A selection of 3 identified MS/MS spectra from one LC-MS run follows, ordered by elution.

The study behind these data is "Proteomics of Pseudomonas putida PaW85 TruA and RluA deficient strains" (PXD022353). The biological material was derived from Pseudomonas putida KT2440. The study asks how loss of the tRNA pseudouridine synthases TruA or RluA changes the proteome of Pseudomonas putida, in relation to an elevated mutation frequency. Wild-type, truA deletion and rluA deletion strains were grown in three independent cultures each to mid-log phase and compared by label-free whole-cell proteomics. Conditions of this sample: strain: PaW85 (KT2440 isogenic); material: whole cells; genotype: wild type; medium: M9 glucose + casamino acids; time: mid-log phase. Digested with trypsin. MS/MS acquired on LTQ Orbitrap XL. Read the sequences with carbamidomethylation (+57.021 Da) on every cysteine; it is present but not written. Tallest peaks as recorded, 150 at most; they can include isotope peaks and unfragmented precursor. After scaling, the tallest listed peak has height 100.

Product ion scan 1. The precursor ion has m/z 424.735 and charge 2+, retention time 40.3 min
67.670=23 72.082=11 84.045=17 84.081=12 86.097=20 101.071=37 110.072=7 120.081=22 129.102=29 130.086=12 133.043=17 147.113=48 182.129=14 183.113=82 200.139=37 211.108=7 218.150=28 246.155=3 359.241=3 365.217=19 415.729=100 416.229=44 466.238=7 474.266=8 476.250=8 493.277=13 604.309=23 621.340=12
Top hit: QVQQFAK
Confidence: 99%
Alternative assignments: -
Elemental formula: C38H61N11O11; Share of listed intensity explained: 73%; Order taken from the database: Q1-V2
Ion assignments: 415.729 is precursor-H2O++, 147.113 is y1, 416.229 is precursor-H2O++ isotope, 101.071 is a1, 200.139 is a2, 129.102 is y1-H2O, 218.150 is y2, 604.309 is y5-NH3, 120.081 is immonium F, 365.217 is y3, 84.045 is immonium Q-NH3, 493.277 is y4, 621.340 is y5, 130.086 is y1-NH3, 84.081 is immonium K-NH3, 72.082 is immonium V, 476.250 is y4-NH3, 466.238 is b4-H2O, 211.108 is b2-NH3

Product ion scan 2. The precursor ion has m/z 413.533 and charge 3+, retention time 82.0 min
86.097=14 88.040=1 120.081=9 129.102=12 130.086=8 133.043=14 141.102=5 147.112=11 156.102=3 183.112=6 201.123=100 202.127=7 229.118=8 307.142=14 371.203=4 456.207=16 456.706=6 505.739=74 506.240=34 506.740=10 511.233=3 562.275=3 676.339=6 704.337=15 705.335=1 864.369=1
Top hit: DLVRDEGFCK
Confidence: 99%
Alternative assignments: -
Elemental formula: C52H83N15O18S; Share of listed intensity explained: 91%; Order taken from the database: R4-E6, G7-F8
Ion assignments: 201.123 is a2, 505.739 is y8++, 506.240 is y8++ isotope, 456.207 is y7++, 86.097 is immonium L/I, 133.043 is immonium C(cam), 307.142 is y2, 129.102 is y1-H2O, 147.112 is y1, 506.740 is y8++ 2nd isotope, 120.081 is immonium F, 130.086 is y1-NH3, 229.118 is b2, 202.127 is a2 isotope, 456.706 is y7++ isotope, 371.203 is internal VRD, 511.233 is y4, 562.275 is y9++, 88.040 is a1

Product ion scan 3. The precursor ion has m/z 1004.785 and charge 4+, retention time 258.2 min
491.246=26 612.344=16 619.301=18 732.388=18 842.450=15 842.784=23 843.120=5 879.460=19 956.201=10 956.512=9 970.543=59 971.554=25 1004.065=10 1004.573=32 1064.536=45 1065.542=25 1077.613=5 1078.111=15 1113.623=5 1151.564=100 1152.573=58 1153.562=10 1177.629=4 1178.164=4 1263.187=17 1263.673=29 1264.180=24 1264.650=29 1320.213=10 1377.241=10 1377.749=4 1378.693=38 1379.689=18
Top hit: LLHIHENIPGVLSEINKVFAENGINISGQFLQTNEK
Confidence: 90%
Alternative assignments: -
Elemental formula: C180H287N49O55; Share of listed intensity explained: 77%; Order taken from the database: L1-I8, P9-V11, L12-F19, A20-E21, N22-G23, G28-Q29, T33-K36
Ion assignments: 1151.564 is y10, 970.543 is b8, 1152.573 is y10 isotope, 1064.536 is y9, 1378.693 is y12, 1264.650 is y11, 491.246 is y4, 1065.542 is y9 isotope, 971.554 is b8 isotope, 842.784 is b23+++ isotope, 879.460 is y7, 1379.689 is y12 isotope, 732.388 is y6, 619.301 is y5, 1263.187 is b23++, 612.344 is b11++, 842.450 is b23+++, 843.120 is b23+++ 2nd isotope, 1077.613 is b19++, 1177.629 is b21++